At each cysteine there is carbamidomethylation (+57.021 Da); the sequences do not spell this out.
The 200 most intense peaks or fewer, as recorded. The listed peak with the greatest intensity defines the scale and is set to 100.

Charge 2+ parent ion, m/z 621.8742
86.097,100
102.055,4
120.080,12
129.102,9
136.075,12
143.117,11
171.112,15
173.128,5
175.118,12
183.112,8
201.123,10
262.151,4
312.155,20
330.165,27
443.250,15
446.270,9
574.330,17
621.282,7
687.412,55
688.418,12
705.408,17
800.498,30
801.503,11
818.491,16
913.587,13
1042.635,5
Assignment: LSELILQALSR (99%)
Modifications: none | Formula: C55H99N15O17 | Theoretical neutral mass: 1241.7343 Da | Mass error: -0.4 ppm | Backbone bonds with an ion: 8 of 10 | From protein: Polysaccharide biosynthesis protein (wbpM, Q88LX2) | Precursor neutral mass: 1241.734 Da
Peaks accounted for:
86.097 → immonium L/I
687.412 → y6
800.498 → y7
330.165 → b3
312.155 → b3-H2O
574.330 → y5
443.250 → b4
913.587 → y8
688.418 → y6 13C
175.118 → y1
801.503 → y7 13C
201.123 → b2
446.270 → y4
183.112 → b2-H2O
173.128 → a2
1042.635 → y9
262.151 → y2
102.055 → immonium E

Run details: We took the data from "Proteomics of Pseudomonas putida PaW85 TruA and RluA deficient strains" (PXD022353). Derived from Pseudomonas putida KT2440. Sample details: strain: PaW85 (KT2440 isogenic); material: whole cells; genotype: wild type; medium: M9 glucose + casamino acids; time: mid-log phase. Cleaved with trypsin. The instrument was LTQ Orbitrap XL.